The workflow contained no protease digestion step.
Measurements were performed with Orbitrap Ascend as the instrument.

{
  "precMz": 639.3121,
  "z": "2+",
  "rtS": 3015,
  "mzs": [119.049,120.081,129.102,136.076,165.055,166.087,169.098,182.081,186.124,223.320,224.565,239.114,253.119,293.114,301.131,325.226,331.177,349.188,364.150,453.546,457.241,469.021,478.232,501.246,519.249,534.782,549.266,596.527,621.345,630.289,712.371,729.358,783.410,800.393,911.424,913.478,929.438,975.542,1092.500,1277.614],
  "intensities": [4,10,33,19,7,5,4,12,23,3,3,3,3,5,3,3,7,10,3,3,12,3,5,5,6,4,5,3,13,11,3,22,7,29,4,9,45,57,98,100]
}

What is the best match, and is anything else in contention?
GKYEAVERYY [99%]

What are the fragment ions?
y1: 182.081
y3: 501.246
y4: 630.289
y5: 729.358
y6: 800.393
y7: 929.438
y8: 1092.500
b2: 186.124
b3: 349.188
b4: 478.232
b5: 549.266
y7-18: 911.424
b2-17: 169.098
b3-18: 331.177
precursor: 1277.614
internal YE: 293.114
internal YEA: 364.150
immonium Y: 136.076

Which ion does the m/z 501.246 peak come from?
m/z: 501.246 | Ion: y3 | Description: the last 3 residues (RYY), charge 1+